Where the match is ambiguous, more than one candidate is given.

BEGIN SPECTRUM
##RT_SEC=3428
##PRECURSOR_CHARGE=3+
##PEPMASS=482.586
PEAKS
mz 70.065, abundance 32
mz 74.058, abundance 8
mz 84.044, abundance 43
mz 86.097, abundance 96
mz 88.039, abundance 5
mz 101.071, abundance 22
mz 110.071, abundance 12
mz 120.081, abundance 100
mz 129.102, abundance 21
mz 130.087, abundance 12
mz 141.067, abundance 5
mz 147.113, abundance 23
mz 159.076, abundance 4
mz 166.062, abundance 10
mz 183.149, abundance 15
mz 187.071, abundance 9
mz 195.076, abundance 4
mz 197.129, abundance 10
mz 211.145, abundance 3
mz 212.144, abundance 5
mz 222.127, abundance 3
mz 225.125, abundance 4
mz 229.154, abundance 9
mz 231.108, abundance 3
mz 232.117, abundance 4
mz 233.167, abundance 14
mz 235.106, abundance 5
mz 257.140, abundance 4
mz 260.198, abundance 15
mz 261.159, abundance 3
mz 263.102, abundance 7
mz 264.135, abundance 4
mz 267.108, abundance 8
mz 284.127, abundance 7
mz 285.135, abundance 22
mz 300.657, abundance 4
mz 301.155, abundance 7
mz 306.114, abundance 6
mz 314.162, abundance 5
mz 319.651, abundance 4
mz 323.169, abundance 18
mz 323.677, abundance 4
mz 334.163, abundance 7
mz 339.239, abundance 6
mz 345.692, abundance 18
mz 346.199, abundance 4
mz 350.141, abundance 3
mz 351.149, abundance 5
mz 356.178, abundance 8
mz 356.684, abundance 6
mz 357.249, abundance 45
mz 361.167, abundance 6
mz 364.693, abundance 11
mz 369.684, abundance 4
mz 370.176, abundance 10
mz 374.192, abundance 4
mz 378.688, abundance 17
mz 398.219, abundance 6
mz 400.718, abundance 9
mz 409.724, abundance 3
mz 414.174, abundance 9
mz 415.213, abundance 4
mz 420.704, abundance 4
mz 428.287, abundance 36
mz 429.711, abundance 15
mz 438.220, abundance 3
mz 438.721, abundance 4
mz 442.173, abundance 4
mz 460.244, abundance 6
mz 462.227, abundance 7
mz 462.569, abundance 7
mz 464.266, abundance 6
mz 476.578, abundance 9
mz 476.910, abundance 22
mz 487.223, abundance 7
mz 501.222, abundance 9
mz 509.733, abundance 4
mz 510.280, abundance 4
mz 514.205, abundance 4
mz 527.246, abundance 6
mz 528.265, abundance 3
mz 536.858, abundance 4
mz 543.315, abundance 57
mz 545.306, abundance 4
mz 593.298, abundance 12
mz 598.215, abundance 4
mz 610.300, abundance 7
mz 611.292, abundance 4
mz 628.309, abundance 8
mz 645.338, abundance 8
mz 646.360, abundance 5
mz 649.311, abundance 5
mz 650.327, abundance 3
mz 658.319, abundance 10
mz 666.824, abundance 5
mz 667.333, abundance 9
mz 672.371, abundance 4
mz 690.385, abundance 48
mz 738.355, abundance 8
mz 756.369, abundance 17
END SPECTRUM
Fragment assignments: 147.113 [y1]; 260.198 [y2]; 357.249 [y3]; 428.287 [y4]; 543.315 [y5]; 690.385 [y6]; 345.692 [y6++]; 409.724 [y7++]; 460.244 [y8++]; 593.298 [y10++]; 666.824 [y11++]; 261.159 [b2]; 398.219 [b3]; 264.135 [b4++]; 628.309 [b5]; 756.369 [b6]; 378.688 [b6++]; 509.733 [b8++]; 650.327 [b11++]; 129.102 [y1-H2O]; 130.087 [y1-NH3]; 339.239 [y3-H2O]; 672.371 [y6-H2O]; 400.718 [y7-H2O++]; 658.319 [y11-NH3++]; 610.300 [b5-H2O]; 738.355 [b6-H2O]; 369.684 [b6-H2O++]; 370.176 [b6-NH3++]; 501.222 [b8-NH3++]; 233.167 [a2]; 476.578 [precursor-H2O+++]; 476.910 [precursor-NH3+++]; 159.076 [int DA-CO]; 183.149 [int PL-CO]; 187.071 [int DA]; 211.145 [int PL]; 235.106 [int FD-CO]; 257.140 [int FH-CO]; 263.102 [int FD]; 267.108 [int HE]; 285.135 [int FH]; 70.065 [imm P]; 84.044 [imm E-H2O]; 86.097 [imm L/I]; 88.039 [imm D]; 101.071 [imm Q]; 110.071 [imm H]; 120.081 [imm F]
First choice: LFHETQFDAPLK [99%]
Chemical formula: C68H100N16O19 | Calculated monoisotopic mass: 1444.7351 Da | Cleavages seen: 11 of 11 | Precursor neutral mass: 1444.736 Da

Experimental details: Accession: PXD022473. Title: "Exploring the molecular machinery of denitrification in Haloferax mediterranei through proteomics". This sample is of Haloferax mediterranei ATCC 33500 origin. Sample details: strain: R-4 (ATCC 33500); material: membrane fraction (detergent micelles); genotype: wild type; treatment: anaerobic with 50 mM nitrate (denitrifying); time: 6 days anaerobic incubation; medium: 20% salt water with 0.5% yeast extract; extract: Triton X-100 solubilised membrane proteins; method: reversed-phase peptide LC, positive ESI QTOF, Auto MS/MS. Proteins were digested with trypsin. Method used for fragmentation: CID.